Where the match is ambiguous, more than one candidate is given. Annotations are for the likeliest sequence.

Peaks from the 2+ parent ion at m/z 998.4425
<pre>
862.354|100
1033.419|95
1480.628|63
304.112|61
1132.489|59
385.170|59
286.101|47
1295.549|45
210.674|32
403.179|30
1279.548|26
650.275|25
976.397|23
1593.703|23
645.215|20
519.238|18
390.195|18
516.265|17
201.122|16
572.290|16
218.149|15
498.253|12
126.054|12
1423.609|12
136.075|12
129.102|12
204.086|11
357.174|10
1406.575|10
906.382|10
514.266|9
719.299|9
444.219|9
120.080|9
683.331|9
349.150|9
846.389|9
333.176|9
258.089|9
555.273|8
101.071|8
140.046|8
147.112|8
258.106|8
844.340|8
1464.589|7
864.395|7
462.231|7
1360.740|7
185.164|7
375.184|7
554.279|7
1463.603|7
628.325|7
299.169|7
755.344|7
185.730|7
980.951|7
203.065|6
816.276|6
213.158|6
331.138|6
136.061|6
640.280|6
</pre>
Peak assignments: 147.112 y1 +K; 218.149 y2 +A; 333.176 y3 +D; 390.195 y4 +G; 519.238 y5 +E; 650.275 y6 +M; 862.354 y8 +PD; 976.397 y9 +N; 1033.419 y10 +G; 1132.489 y11 +V; 1295.549 y12 +Y; 1423.609 y13 +Q; 1480.628 y14 +G; 1593.703 y15 +L; 203.065 b2 +SD; 304.112 b3 +T; 403.179 b4 +V; 516.265 b5 +L; 129.102 y1-H2O; 201.122 y2-NH3; 844.340 y8-H2O; 1406.575 y13-NH3; 1463.603 y14-NH3; 286.101 b3-H2O; 385.170 b4-H2O; 498.253 b5-H2O; 555.273 b6-H2O; 683.331 b7-H2O; 846.389 b8-H2O; 375.184 a4; 185.164 int VL-CO; 213.158 int VL; 299.169 int LGQ; 349.150 int GQY; 462.231 int LGQY; 645.215 int PDMEGD; 101.071 immonium Q; 136.075 immonium Y
Likeliest peptide: SDTVLGQYVGNPDMEGDAK (confidence 90%)
Mods: none | Molecular formula: C83H130N22O33S | Monoisotopic mass: 1994.8891 Da | Explained intensity: 78% | Cleavages seen: 16 of 18 | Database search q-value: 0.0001 | Precursor neutral mass: 1994.870 Da | Specificity: one end was not made by the enzyme | Residues the ladder does not order: S1-D2, P12-D13

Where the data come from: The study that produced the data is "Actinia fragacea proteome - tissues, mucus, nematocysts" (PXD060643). The specimen is from Actinia fragacea. Experimental condition: extract: SDT buffer protein extract, trypsin digest. Enzyme used for proteolysis: trypsin. Acquired on Q Exactive HF with HCD.